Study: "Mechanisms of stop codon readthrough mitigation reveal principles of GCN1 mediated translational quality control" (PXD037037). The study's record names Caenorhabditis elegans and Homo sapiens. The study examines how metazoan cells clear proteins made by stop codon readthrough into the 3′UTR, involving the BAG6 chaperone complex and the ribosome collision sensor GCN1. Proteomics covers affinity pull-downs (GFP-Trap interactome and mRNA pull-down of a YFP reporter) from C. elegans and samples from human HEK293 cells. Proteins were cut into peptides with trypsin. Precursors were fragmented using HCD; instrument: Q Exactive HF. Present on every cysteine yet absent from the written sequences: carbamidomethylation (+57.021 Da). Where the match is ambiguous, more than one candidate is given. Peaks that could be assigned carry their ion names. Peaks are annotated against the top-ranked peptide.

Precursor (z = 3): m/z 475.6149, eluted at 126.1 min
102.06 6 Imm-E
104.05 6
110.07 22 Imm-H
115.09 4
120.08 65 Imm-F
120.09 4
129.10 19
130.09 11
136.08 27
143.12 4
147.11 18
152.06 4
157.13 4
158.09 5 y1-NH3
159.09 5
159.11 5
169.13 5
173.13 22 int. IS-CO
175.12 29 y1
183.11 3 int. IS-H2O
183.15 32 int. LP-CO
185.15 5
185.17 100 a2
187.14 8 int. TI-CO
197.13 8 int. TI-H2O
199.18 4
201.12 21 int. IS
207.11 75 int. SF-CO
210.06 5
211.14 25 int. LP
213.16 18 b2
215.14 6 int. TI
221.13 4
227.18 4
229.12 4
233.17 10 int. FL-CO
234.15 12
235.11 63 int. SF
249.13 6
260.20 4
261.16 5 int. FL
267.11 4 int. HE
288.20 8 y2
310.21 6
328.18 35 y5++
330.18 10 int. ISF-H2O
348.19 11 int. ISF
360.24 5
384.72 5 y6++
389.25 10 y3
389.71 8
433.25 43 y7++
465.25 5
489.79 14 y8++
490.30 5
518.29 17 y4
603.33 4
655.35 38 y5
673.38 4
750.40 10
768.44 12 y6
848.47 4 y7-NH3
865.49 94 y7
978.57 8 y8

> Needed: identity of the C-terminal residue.
Arginine, R.

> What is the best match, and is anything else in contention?
1) VISFLPIHETIR	99%